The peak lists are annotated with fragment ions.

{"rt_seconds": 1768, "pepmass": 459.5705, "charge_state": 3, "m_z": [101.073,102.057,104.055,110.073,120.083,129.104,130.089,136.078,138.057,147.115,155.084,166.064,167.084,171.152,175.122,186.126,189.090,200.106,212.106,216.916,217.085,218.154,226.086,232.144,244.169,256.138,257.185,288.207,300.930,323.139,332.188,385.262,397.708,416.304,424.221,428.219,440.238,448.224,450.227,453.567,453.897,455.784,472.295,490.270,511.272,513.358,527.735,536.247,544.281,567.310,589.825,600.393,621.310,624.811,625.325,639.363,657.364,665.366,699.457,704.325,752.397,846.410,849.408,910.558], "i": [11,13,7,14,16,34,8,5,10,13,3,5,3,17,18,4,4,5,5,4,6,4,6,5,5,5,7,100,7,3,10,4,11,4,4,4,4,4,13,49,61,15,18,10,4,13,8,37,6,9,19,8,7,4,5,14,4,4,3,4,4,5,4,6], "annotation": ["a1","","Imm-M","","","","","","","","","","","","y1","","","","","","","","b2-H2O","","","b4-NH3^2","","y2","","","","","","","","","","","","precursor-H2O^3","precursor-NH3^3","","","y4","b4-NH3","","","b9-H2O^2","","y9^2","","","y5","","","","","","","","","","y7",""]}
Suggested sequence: QDKRPMMSDIR
P(correct): 99%
Monoisotopic mass: 1375.6700 Da
Matched intensity: 46%
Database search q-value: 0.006
Taxon: Brochothrix thermosphacta
Order not shown by the fragments: Q1-D2, K3-R4, P5-M6, S8-D9

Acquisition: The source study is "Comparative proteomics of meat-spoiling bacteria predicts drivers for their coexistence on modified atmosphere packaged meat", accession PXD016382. Recorded for this sample: material: bacterial cells; medium: meat simulation medium; time: exponential growth phase. Cleavage enzyme: trypsin. The fragmentation method was HCD, and the measurements were made on Q Exactive HF-X.